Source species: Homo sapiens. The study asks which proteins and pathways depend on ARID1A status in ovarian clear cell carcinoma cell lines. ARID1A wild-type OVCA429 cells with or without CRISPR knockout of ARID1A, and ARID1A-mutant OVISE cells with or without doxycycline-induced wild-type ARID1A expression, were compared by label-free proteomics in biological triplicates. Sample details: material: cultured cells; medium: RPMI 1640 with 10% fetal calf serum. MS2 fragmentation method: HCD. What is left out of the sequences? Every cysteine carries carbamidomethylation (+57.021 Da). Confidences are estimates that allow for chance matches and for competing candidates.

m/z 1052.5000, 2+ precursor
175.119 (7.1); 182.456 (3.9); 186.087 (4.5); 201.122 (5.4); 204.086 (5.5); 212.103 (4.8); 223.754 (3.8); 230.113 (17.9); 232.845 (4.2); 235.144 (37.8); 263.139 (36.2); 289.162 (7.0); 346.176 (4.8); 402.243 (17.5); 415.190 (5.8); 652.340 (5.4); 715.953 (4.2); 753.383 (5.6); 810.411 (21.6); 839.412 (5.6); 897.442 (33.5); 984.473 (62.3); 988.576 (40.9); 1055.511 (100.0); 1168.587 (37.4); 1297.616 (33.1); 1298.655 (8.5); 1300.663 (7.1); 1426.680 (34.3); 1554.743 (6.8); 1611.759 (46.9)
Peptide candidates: {"YVTQGQEEIASSGTSYLNR with an M+1 precursor": "85%", "YVTQ(deam)GQEEIASSGTSYLNR": "5%"}
The extra dalton could be deamidation or an isotope peak.
Chemical formula: C89H139N25O34 | Calculated mass: 2101.9916 Da | Bonds covered: 14 of 18 | Source protein: Regulator of nonsense transcripts 1 (UPF1, Q92900) | Protein positions: 760-778 | Species: Homo sapiens | Precursor neutral mass: 2102.985 Da (M+1 peak) | Residues whose order the peaks leave open: Y1-V2, T3-Q4, S15-Y16
Annotation, assuming the first:
175.119 (7.1) [y1]; 182.456 (3.9) [?]; 186.087 (4.5) [internal QG]; 201.122 (5.4) [internal VT]; 204.086 (5.5) [?]; 212.103 (4.8) [internal TQ-H2O]; 223.754 (3.8) [?]; 230.113 (17.9) [internal TQ]; 232.845 (4.2) [?]; 235.144 (37.8) [a2]; 263.139 (36.2) [b2]; 289.162 (7.0) [y2]; 346.176 (4.8) [b3-H2O]; 402.243 (17.5) [y3]; 415.190 (5.8) [internal TQGQ]; 652.340 (5.4) [y5]; 715.953 (4.2) [?]; 753.383 (5.6) [y6]; 810.411 (21.6) [y7]; 839.412 (5.6) [?]; 897.442 (33.5) [y8]; 984.473 (62.3) [y9]; 988.576 (40.9) [?]; 1055.511 (100.0) [y10]; 1168.587 (37.4) [y11]; 1297.616 (33.1) [?]; 1298.655 (8.5) [?]; 1300.663 (7.1) [?]; 1426.680 (34.3) [y13]; 1554.743 (6.8) [y14]; 1611.759 (46.9) [y15]